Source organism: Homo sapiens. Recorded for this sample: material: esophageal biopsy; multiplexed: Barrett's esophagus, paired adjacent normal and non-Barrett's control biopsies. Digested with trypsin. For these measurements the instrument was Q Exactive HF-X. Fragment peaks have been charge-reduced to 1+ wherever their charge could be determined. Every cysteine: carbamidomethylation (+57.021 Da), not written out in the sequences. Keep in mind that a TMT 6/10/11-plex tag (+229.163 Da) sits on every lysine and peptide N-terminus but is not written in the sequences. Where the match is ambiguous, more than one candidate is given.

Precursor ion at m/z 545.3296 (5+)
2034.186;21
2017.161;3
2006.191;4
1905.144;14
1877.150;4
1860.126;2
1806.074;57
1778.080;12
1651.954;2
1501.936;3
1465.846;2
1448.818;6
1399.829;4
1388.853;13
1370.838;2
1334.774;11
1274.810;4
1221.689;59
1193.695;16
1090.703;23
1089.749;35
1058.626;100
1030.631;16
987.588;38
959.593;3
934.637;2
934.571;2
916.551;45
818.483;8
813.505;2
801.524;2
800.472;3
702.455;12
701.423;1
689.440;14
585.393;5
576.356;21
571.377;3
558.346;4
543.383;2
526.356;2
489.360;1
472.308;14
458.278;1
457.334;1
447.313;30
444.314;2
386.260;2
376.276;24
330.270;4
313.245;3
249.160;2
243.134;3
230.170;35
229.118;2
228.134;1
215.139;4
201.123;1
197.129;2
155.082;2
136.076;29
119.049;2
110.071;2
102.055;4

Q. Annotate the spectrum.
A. 376.28 -> y1 +K; 447.31 -> y2 +A; 576.36 -> y3 +E; 689.44 -> y4 +L; 818.48 -> y5 +E; 1274.81 -> y7 +KV; 1388.85 -> y8 +N; 1501.94 -> y9 +L; 702.46 -> b2 +KD; 801.52 -> b3 +V; 916.55 -> b4 +D; 987.59 -> b5 +A; 1058.63 -> b6 +A; 1221.69 -> b7 +Y; 1334.77 -> b8 +L; 1448.82 -> b9 +N; 1806.07 -> b10 +K; 1905.14 -> b11 +V; 2034.19 -> b12 +E; 558.35 -> y3-H2O; 800.47 -> y5-H2O; 1370.84 -> y8-H2O; 2017.16 -> b12-NH3; 959.59 -> a5; 1030.63 -> a6; 1193.70 -> a7; 1778.08 -> a10; 1877.15 -> a11; 2006.19 -> a12; 201.12 -> VE-CO internal; 215.14 -> EL-CO internal; 228.13 -> LN internal; 229.12 -> VE internal; 243.13 -> EL internal; 444.31 -> NK-CO internal; 457.33 -> KV internal; 472.31 -> NK internal; 571.38 -> NKV internal; 585.39 -> LNK internal; 102.06 -> immonium E; 136.08 -> immonium Y; 230.17 -> whole tag

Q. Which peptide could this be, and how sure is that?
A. KDVDAAYLNKVELEAK
Certainty: 99%

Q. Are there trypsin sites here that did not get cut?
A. Yes: after K1 and K10 (2 in all).

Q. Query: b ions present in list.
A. b2, b3, b4, b5, b6, b7, b8, b9, b10, b11 and b12.

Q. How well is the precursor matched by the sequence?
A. The theoretical m/z is 545.3290, which gives an error of +1.0 ppm.

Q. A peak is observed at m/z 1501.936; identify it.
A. m/z 1501.936 represents y9, namely the last 9 residues (LNKVELEAK), charge 1+.